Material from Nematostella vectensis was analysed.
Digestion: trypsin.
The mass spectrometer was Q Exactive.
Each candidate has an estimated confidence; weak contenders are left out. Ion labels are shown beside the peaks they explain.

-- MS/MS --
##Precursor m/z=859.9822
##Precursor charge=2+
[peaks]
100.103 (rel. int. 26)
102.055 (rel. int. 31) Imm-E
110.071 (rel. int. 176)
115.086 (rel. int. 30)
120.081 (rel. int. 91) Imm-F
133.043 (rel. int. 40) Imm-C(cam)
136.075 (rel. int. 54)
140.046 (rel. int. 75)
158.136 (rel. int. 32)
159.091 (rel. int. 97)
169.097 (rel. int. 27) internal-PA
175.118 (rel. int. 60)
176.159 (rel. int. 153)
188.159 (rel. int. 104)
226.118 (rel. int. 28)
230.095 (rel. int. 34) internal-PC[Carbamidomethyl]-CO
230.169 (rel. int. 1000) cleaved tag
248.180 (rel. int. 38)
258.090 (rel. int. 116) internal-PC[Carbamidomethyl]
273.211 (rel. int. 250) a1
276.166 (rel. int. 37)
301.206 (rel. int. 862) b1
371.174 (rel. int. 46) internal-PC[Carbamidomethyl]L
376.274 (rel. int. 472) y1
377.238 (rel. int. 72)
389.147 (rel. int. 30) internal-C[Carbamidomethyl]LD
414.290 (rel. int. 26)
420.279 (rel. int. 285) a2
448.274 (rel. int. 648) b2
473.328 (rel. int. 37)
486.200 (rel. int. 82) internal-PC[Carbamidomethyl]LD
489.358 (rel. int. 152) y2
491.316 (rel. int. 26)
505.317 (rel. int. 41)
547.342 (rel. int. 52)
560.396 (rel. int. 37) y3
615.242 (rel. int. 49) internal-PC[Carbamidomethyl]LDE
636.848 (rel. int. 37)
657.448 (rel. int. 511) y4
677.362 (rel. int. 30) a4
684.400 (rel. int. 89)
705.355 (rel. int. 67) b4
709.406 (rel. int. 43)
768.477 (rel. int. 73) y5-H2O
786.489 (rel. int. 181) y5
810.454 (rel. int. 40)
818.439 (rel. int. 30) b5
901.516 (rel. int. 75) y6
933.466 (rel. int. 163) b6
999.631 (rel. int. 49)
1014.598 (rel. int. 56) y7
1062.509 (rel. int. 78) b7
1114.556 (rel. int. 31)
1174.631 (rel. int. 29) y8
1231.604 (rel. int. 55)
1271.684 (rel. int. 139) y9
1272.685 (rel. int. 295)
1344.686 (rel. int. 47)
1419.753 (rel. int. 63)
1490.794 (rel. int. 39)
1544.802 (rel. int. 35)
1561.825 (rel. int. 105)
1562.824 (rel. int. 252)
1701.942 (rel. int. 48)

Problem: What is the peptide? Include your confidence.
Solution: [TMT6plex]-AFPC[Carbamidomethyl]LDEPALK[TMT6plex]
P(correct): 0.99

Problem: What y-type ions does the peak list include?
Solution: y1, y2, y3, y4, y5, y6, y7, y8 and y9.